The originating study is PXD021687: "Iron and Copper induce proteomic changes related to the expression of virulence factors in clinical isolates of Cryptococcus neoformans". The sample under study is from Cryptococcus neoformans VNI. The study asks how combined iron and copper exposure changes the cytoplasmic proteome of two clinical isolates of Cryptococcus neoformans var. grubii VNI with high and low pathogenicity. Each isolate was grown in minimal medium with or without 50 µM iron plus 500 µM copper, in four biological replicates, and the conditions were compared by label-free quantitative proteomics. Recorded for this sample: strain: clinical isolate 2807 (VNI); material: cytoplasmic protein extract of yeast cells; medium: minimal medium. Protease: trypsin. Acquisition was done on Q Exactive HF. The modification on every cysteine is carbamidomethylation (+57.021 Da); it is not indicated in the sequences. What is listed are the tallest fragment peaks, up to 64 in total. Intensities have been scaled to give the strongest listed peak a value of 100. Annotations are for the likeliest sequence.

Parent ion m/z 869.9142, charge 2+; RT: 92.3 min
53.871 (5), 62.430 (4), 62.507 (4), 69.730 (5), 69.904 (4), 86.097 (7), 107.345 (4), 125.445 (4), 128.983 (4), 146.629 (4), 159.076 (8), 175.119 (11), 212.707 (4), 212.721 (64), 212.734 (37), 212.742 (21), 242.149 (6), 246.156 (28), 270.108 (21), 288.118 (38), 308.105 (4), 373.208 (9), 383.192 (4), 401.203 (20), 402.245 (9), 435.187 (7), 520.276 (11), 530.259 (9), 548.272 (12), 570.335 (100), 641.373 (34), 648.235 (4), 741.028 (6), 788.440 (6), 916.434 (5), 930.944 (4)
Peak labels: 86.097 = L/I immonium, 159.076 = b2, 175.119 = y1, 246.156 = y2, 270.108 = b3-H2O, 288.118 = b3, 308.105 = FC internal, 373.208 = a4, 383.192 = b4-H2O, 401.203 = b4, 402.245 = y4, 520.276 = a5, 530.259 = b5-H2O, 548.272 = b5, 570.335 = y6, 641.373 = y7, 788.440 = y8
What it could be:
1. GTELFCENFAPAGVAR (prob. 99%)
Modifications: only the fixed ones | Chemical formula: C76H115N21O24S | Calculated monoisotopic mass: 1737.8145 Da | Explained intensity: 63% | Cleavages seen: 10 of 15 | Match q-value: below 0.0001 | Protein: Chlorophyll synthesis pathway protein BchC (CNAG_01558, J9VU15) | Protein's organism: Cryptococcus neoformans | Measured neutral mass: 1737.814 Da